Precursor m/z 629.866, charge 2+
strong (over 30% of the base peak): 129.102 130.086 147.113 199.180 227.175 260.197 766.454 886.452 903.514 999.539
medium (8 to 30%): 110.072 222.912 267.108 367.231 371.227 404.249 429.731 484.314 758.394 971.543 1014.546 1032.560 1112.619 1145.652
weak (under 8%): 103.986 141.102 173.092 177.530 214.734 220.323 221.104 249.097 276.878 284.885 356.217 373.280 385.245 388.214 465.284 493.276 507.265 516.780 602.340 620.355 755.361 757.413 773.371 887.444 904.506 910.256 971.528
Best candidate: LLEHHQQLIK - near certain
Calculated monoisotopic mass: 1257.7194 Da
Protein match: Gfo/Idh/MocA-like oxidoreductase N-terminal domain-containing protein (BJF96_g6071, A0A2J8C1F0)
Location: 141-150
Fragment annotation:
- 110.072: H immonium
- 129.102: y1-H2O
- 130.086: y1-NH3
- 147.113: y1
- 199.180: a2
- 227.175: b2
- 249.097: int EH-H2O
- 260.197: y2
- 267.108: int EH
- 356.217: b3
- 373.280: y3
- 465.284: a4
- 484.314: y4-NH3
- 493.276: b4
- 507.265: int HQQL
- 516.780: y8²⁺
- 758.394: b6
- 766.454: y6
- 886.452: b7
- 903.514: y7
- 971.543: a8
- 999.539: b8
- 1014.546: y8-H2O
- 1032.560: y8
- 1112.619: b9

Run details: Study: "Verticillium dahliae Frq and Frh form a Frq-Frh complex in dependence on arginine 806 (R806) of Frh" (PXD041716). Source species: Verticillium dahliae JR2. Conditions of this sample: strain: JR2; material: mycelium; medium: simulated xylem medium; time: 2 days; extract: GFP pull-down eluate. Digested with trypsin. Spectra were acquired on Q Exactive HF. The software merged each recognised isotope cluster into one peak at charge 1.